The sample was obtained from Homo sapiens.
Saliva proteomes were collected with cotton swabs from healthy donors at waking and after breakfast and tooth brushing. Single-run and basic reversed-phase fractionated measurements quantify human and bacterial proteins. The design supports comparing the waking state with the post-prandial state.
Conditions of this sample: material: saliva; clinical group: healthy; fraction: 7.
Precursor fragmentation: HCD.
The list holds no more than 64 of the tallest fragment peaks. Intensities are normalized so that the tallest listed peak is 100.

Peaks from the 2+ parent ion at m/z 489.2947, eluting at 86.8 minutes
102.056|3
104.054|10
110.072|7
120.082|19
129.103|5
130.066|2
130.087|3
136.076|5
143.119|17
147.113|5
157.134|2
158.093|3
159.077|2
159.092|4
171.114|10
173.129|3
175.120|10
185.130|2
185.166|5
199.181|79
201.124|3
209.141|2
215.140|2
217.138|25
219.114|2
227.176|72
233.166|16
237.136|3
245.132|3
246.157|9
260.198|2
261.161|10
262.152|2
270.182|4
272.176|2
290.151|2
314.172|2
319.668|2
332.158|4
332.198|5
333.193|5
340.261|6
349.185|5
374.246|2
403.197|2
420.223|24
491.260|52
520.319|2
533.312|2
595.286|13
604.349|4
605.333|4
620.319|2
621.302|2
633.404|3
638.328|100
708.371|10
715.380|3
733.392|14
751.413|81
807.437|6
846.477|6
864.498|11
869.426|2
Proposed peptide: LLLFASSAR
P(correct): 0.99
PTMs: none
Theoretical neutral mass: 976.5706 Da
Precursor mass error: +4.4 ppm
Precursor neutral mass: 976.575 Da
Order not shown by the fragments: none
Marked peaks: imm F = 120.08, y1-NH3 = 158.09, internal AS = 159.08, y1 = 175.12, a2 = 199.18, internal FA = 219.11, b2 = 227.18, internal LF-CO = 233.17, y2 = 246.16, internal LF = 261.16, y6²⁺ = 319.67, internal LFA = 332.20, y3 = 333.19, b3 = 340.26, internal LLF = 374.25, y4-NH3 = 403.20, y4 = 420.22, y5 = 491.26, y6-H2O = 620.32, y6-NH3 = 621.30, y6 = 638.33, y7 = 751.41, y8 = 864.50